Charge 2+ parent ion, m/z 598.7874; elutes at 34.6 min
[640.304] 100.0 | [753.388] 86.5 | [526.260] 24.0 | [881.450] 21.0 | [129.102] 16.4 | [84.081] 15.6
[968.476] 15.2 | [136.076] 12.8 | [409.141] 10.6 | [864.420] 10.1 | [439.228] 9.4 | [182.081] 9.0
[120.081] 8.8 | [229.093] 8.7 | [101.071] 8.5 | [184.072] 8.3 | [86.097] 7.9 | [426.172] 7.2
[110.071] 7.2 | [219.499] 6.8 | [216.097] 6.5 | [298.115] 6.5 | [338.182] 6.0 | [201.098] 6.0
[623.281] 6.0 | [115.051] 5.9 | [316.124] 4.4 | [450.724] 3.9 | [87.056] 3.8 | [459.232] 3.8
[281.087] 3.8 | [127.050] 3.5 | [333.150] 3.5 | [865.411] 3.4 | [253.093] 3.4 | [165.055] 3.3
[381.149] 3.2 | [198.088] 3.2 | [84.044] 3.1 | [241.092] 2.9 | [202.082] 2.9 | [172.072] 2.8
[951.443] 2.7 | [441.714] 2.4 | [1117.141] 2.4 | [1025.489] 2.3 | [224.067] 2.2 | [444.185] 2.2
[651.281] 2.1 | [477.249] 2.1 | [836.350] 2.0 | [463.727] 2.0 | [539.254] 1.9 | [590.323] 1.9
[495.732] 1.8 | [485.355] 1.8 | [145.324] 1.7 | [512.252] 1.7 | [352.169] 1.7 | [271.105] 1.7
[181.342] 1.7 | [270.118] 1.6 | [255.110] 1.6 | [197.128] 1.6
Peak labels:
- y(1) +Y, 182.081
- y(2) +R, 338.182
- y(3) +T, 439.228
- y(4) +S, 526.260
- y(5) +N, 640.304
- y(6) +I, 753.388
- y(7) +Q, 881.450
- y(8) +S, 968.476
- y(9) +G, 1025.489
- b(2) +GG, 115.051
- b(3) +G, 172.072
- b(4) +G, 229.093
- b(5) +S, 316.124
- b(6) +Q, 444.185
- y(5)-NH3, 623.281
- y(7)-NH3, 864.420
- y(8)-NH3, 951.443
- b(5)-H2O, 298.115
- b(6)-H2O, 426.172
- b(7)-H2O, 539.254
- a(2), 87.056
- a(4), 201.098
- internal NS-H2O, 184.072
- internal SQ-H2O, 198.088
- internal NS, 202.082
- internal SQ, 216.097
- internal NSTR, 459.232
- immonium Q-NH3, 84.044
- immonium L/I, 86.097
- immonium Q, 101.071
- immonium Y, 136.076
Candidate: GGGGSQINSTRY
Assignment confidence: confident, 99%
Modified residues: none
Theoretical neutral mass: 1195.5582 Da
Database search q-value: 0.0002
From protein: mRNA decay activator protein ZFP36L2 (ZFP36L2, P47974)
Protein's organism: Homo sapiens
Observed mass: 1195.560 Da
Order not fixed by the main ion series: none

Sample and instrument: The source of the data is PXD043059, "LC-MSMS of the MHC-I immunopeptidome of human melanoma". Origin (species): Homo sapiens. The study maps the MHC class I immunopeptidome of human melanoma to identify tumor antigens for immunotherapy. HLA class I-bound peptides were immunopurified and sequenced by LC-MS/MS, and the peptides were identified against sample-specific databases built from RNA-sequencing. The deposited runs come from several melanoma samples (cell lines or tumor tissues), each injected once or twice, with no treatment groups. Sample conditions: extract: MHC class I immunoprecipitated peptides. Take into account that no protease digestion was applied to these peptides. The instrument in this experiment was orbitrap.